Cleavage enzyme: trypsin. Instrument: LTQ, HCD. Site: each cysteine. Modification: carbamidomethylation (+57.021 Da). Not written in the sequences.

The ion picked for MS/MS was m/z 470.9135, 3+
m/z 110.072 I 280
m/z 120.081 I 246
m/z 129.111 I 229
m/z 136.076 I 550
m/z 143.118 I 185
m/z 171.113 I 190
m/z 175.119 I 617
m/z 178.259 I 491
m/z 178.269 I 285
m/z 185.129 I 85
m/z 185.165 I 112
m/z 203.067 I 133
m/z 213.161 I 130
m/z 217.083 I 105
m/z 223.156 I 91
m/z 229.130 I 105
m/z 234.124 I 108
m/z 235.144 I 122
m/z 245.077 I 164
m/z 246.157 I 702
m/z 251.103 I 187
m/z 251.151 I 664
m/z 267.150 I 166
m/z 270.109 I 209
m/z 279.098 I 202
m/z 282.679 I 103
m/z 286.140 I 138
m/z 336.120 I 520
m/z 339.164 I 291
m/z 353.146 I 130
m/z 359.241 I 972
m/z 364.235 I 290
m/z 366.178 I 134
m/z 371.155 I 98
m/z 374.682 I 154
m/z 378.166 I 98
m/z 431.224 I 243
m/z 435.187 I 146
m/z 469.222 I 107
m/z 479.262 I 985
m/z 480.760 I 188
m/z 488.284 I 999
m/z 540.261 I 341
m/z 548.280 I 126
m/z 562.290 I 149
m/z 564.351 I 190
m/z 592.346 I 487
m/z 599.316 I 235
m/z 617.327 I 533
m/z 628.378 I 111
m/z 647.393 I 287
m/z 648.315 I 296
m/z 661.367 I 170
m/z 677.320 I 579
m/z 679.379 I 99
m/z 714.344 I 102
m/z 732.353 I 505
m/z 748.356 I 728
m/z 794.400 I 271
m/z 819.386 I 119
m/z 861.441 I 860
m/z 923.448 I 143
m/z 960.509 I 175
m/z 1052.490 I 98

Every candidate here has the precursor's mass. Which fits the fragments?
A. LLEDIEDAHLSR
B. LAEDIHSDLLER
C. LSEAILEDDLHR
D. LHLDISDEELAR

D, which is LHLDISDEELAR. Totals of matched b and y ions: 1 for A, 2 for B, 1 for C and 15 for D.

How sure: 99%
Fragment assignments: 488.284: y4, 479.262: b4, 359.241: y3, 246.157: y2, 251.151: b2, 175.119: y1, 617.327: y5, 732.353: y6, 592.346: b5, 364.235: b3, 110.072: immonium H, 794.400: b7, 599.316: y5-H2O, 564.351: a5, 661.367: b6-H2O, 245.077: internal-DE, 923.448: b8, 366.178: internal-HLD, 203.067: internal-SD, 819.386: y7, 229.130: y2-NH3, 217.083: internal-DE-CO, 714.344: y6-H2O, 679.379: b6, 1052.490: b9, 223.156: a2, 185.129: internal-LA
Probably co-isolated: LGDYVLAHAYMR (3+, m/z 470.24): 171.113: b2, 286.140: b3, 469.222: y3, 540.261: y4, 677.320: y5, 748.356: y6, 861.441: y7, 960.509: y8